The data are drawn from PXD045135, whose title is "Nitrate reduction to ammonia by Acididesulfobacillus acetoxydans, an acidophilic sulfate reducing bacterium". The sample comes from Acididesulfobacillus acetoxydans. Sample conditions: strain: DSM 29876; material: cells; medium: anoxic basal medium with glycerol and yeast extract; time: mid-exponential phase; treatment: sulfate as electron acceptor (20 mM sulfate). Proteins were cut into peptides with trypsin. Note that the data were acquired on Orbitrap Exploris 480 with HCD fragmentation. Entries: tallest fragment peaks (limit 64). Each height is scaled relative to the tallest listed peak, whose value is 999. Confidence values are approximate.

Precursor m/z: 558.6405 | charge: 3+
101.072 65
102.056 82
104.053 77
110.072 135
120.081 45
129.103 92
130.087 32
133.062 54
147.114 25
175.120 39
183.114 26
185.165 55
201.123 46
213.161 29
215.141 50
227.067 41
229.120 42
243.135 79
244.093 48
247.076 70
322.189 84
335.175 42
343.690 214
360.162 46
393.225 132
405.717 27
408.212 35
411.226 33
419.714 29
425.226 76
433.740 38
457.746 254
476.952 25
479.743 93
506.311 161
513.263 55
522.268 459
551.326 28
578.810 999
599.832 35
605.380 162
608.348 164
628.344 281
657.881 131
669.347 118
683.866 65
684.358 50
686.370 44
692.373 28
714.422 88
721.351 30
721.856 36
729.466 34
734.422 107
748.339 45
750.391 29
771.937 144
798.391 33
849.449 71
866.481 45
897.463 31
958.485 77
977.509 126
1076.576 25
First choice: MDLVNSKELLERAR, strong, 90%
Calculated monoisotopic mass: 1672.8930 Da
Error: +4.0 ppm
Share of listed intensity explained: 15%
Species: Acididesulfobacillus acetoxydans
Ion assignments: 102.06: E immonium; 104.05: M immonium; 175.12: y1; 247.08: b2; 360.16: b3; 551.33: y9(2+); 599.83: y10-NH3(2+); 608.35: y10(2+); 657.88: y11(2+); 714.42: y12(2+); 771.94: y13(2+)
Further peaks fit a co-eluting peptide: AIHALVEDQVLEVEPGRNSR, 4+, precursor 558.80. Ions: 322.19: b3; 393.23: b4; 506.31: b5; 605.38: b6; 686.37: y6; 734.42: b7; 849.45: b8; 977.51: b9; 1076.58: b10